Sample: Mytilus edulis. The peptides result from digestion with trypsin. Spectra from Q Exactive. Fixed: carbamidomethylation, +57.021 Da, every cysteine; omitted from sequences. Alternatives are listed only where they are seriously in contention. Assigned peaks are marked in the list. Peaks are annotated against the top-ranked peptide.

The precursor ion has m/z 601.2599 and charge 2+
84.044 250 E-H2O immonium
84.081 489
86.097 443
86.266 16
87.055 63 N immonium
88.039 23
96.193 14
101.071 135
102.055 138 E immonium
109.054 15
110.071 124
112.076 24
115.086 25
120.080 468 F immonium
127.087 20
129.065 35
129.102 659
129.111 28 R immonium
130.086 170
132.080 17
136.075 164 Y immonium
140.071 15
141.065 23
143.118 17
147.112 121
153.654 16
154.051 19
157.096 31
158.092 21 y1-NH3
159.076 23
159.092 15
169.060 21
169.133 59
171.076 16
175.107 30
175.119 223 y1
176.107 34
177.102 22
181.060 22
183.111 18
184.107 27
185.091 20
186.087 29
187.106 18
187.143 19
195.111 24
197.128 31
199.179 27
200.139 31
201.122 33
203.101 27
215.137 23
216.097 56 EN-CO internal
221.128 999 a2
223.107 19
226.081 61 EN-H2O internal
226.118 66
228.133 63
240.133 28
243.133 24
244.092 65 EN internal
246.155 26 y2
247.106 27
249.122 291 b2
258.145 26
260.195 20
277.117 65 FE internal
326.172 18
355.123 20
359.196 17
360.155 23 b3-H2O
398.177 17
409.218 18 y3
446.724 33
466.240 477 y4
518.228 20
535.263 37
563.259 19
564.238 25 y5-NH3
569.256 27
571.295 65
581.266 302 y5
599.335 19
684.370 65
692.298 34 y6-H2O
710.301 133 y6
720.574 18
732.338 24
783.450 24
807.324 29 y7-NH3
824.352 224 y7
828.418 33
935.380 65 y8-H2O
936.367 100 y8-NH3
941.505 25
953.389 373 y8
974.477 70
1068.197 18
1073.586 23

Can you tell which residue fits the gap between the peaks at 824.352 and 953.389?
A difference of 129.037 is observed; it matches glutamate (E), residue mass 129.043.

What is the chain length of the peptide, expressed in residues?
Residue count: 10.

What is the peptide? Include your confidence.
- TFENEN[Deamidated]GYAR (0.99)

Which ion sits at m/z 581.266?
Assignment for m/z 581.266: y5, i.e. the last 5 residues (NGYAR), charge 1+.

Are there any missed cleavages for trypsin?
No site was missed.